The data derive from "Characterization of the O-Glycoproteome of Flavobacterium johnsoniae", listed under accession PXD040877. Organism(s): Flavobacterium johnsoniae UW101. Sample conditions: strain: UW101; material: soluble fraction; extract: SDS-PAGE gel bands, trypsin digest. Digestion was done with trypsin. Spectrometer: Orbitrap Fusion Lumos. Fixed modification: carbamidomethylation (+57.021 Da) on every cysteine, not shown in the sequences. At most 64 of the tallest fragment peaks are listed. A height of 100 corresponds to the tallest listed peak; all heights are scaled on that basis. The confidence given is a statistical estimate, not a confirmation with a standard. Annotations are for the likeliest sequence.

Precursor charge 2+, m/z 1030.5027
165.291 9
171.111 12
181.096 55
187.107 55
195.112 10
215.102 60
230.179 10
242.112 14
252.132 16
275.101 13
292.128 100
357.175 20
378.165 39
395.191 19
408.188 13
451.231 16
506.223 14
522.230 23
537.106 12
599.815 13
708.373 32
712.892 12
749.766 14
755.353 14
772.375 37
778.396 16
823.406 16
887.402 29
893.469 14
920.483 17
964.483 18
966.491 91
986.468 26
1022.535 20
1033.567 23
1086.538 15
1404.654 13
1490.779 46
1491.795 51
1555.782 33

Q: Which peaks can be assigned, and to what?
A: 187.107 a2; 215.102 b2; 357.175 int PTAS; 378.165 b3; 408.188 y3; 451.231 int VVDH; 506.223 b4; 522.230 y4; 599.815 y10++; 708.373 y6-CH4SO; 755.353 y6-NH3; 772.375 y6; 823.406 y7-CH4SO; 887.402 y7; 964.483 y17-NH3++; 986.468 y8

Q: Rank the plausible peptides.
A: DVYQPTASIVVDHLNM[Oxidation]NK
Reliability: 99%